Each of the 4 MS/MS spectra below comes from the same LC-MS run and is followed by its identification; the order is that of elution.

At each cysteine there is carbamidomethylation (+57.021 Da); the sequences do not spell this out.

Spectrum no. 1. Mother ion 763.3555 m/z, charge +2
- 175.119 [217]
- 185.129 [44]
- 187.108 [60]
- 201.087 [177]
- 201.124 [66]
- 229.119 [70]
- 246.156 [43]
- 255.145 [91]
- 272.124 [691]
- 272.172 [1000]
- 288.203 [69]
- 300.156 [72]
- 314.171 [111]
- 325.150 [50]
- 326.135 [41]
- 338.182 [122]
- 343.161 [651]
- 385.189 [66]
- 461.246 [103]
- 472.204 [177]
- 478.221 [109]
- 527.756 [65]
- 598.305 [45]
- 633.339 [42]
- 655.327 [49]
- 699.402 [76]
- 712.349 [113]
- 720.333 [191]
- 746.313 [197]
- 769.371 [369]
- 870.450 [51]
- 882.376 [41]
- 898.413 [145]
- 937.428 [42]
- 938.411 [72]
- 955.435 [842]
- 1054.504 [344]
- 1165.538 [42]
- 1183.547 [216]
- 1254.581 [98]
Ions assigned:
y1	175.119
y2	246.156
y4	461.246
y5	598.305
y6	655.327
y7	712.349
y8	769.371
y8^2+	385.189
y9	898.413
y10	955.435
y10^2+	478.221
y11	1054.504
y11^2+	527.756
y12	1183.547
y13	1254.581
b2	272.124
b3	343.161
b4	472.204
y10-H2O	937.428
y10-NH3	938.411
y12-H2O	1165.538
b3-H2O	325.150
int. LA	185.129
int. AE	201.087
int. EV-CO	201.124
int. EV	229.119
int. AEV	300.156
int. LAE	314.171
Proposed peptides:
1. [+43.0058]-DLAEVGEGGGHSQAR: 99%

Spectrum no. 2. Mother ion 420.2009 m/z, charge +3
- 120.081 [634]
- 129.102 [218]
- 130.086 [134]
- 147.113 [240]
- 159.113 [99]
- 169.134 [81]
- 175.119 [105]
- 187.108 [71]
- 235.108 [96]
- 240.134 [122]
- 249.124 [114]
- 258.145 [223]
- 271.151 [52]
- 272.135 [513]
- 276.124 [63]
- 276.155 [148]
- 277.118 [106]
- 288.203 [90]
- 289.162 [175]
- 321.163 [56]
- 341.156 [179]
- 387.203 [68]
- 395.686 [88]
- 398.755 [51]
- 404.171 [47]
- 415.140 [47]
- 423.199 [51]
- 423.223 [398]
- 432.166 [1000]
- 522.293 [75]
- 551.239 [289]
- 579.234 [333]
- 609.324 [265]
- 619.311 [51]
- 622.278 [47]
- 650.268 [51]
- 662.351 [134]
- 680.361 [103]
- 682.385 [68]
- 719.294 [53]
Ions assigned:
y1	147.113
y2	276.155
y3	423.223
y4	522.293
y5	609.324
y6	680.361
b2	272.135
b3	432.166
b4	579.234
b5	650.268
y1-H2O	129.102
y1-NH3	130.086
y2-H2O	258.145
y6-H2O	662.351
b3-NH3	415.140
b6-H2O	719.294
a3	404.171
a4	551.239
a5	622.278
int. SV-CO	159.113
int. SV	187.108
int. FE-CO	249.124
int. FE	277.118
Imm-F	120.081
Proposed peptides:
1. RN[+0.9840]CFASVFEK: 99%

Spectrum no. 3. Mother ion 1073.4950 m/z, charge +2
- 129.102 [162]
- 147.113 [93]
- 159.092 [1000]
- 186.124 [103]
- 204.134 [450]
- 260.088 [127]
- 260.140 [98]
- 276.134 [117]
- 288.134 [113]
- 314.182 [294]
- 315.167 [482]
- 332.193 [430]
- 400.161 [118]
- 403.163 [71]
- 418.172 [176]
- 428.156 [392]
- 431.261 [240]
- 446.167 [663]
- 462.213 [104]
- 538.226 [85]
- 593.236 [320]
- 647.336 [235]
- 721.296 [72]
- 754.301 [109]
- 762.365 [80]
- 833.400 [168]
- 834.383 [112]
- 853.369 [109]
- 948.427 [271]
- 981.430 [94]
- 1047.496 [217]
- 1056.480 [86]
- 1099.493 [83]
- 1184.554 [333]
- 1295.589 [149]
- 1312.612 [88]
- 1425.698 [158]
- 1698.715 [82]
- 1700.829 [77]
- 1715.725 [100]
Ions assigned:
y1	147.113
y2	204.134
y3	332.193
y4	431.261
y6	647.336
y7	762.365
y8	833.400
y9	948.427
y10	1047.496
y11	1184.554
y12	1312.612
y13	1425.698
y15	1700.829
b2	260.088
b3	446.167
b4	593.236
b5	721.296
b6	834.383
b8	1099.493
b14	1715.725
y1-H2O	129.102
y2-H2O	186.124
y3-H2O	314.182
y3-NH3	315.167
b3-H2O	428.156
b10-H2O	1295.589
b14-NH3	1698.715
a3	418.172
int. TW-CO	260.140
int. FQ	276.134
int. TW	288.134
int. WFQ	462.213
Imm-W	159.092
Proposed peptides:
1. [+43.0058]-DTWFQLQHVDADSEVQGK: 99%

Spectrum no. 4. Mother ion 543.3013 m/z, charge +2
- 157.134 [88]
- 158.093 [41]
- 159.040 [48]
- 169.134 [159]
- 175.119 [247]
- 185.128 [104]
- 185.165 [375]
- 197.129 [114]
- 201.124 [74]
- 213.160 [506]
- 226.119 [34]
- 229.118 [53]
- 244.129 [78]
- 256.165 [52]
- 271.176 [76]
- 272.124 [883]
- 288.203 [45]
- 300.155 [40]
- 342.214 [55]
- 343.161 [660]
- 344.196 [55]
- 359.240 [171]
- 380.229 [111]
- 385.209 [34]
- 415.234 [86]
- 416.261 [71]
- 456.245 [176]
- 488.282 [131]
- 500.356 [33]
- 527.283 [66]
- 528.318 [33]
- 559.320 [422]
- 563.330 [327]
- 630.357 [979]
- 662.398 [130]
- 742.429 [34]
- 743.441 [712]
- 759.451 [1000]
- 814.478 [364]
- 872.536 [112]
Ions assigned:
y1	175.119
y2	288.203
y3	359.240
y4	488.282
y5	559.320
y6	630.357
y7	743.441
y8	814.478
b1	159.040
b2	272.124
b3	343.161
b4	456.245
b5	527.283
y1-NH3	158.093
y2-NH3	271.176
y3-NH3	342.214
a2	244.129
int. LA-CO	157.134
int. LA	185.128
int. ALA	256.165
int. LAAE	385.209
Proposed peptides:
1. [+43.0058]-DLALAAEALR: 99%

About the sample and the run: The sample comes from Homo sapiens. Recorded for this sample: clinical group: histologically normal; time: adult; material: CD4+ T cells; extract: basic reversed-phase peptide fractionation; method: basic reversed-phase fractionation, LTQ Orbitrap Elite; fraction: 05. Peptides were produced with trypsin as the protease. MS2 fragmentation method: HCD.